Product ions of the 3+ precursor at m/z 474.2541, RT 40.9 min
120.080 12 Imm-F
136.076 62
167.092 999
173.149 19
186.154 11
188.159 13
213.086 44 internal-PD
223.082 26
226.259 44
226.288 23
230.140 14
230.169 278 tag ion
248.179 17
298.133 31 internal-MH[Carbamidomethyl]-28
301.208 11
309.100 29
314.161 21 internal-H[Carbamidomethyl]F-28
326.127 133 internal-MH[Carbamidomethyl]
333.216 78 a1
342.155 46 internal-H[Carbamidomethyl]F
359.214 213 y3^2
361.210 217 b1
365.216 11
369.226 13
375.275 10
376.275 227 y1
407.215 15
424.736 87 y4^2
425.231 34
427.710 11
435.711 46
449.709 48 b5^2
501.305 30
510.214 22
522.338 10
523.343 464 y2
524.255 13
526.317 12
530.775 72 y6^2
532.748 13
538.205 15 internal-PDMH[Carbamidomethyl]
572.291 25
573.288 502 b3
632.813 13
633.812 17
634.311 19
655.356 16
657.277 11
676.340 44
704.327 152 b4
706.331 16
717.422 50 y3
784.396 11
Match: [TMT6plex]-MPDMH[Carbamidomethyl]FK[TMT6plex]
Chance of being right: 90%
PTMs: a TMT 6/10/11-plex tag on the N-terminus, carbamidomethylation on H5 and a TMT 6/10/11-plex tag on K7; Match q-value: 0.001; Source protein: Neuroblast differentiation-associated protein AHNAK (AHNAK, Q09666); Residues whose order the peaks leave open: P2-D3

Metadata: Sample source (organism): Homo sapiens. Recorded for this sample: strain: SaOS-2; material: osteosarcoma cells; tmt mix: MST4 overexpression and empty vector control, three replicates each. Digestion protease: trypsin. Instrument: Orbitrap Fusion; fragmentation: HCD.